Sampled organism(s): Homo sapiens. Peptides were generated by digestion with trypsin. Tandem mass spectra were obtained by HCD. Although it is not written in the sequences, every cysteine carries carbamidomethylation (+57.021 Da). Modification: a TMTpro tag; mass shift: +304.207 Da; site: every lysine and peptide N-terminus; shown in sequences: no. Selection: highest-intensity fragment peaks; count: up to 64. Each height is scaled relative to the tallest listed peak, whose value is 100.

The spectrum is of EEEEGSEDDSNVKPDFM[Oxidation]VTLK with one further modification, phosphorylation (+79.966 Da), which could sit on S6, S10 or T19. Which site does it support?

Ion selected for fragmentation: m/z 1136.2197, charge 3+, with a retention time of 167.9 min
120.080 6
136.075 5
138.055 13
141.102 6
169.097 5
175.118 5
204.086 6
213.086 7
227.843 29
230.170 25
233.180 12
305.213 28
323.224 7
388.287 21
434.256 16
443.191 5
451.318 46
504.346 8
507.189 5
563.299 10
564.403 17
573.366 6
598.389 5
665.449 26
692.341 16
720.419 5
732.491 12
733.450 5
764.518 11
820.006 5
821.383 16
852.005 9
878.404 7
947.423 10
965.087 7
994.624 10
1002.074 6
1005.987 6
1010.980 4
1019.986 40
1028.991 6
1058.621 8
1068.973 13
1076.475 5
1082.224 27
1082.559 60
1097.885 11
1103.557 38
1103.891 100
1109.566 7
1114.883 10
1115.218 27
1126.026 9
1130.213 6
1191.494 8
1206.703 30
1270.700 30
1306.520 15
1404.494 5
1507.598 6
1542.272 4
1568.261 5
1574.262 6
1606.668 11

There is a fit between y12^2 at 1002.074 and b9 at 1404.494 and S6, and none between y12^2 at 1002.074 and b9 at 1404.494 and S10. The ion evidence from y3 at 665.449, b13^2 at 1068.973 and y8 at 1270.700 matches a modified S6 and not a modification on T19. The site is S6, that is, EEEEGS[Phospho]EDDSNVKPDFM[Oxidation]VTLK.

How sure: high
Ion assignments:
120.08 imm F
213.09 internal-PD
305.21 whole tag
434.26 b1
451.32 y1
507.19 internal-PDFM[Oxidation]
563.30 b2
564.40 y2
665.45 y3
692.34 b3
733.45 internal-SNVK
764.52 y4
820.01 y9-CH4SO^2
821.38 b4
852.01 y9^2
878.40 b5
947.42 b6-H3PO4
994.62 y6-CH4SO
1002.07 y12^2
1019.99 b13-H3PO4^2
1058.62 y6
1068.97 b13^2
1076.48 b7-H3PO4
1103.56 p-H3PO4^3
1103.89 p-H3PO4^3 isotope
1114.88 p-CH4SO^3
1115.22 p-CH4SO^3 isotope
1126.03 b15-H3PO4^2
1130.21 p-H2O^3
1191.49 b8-H3PO4
1206.70 y8-CH4SO
1270.70 y8
1306.52 b9-H3PO4
1404.49 b9
1507.60 b11-H3PO4
1606.67 b12-H3PO4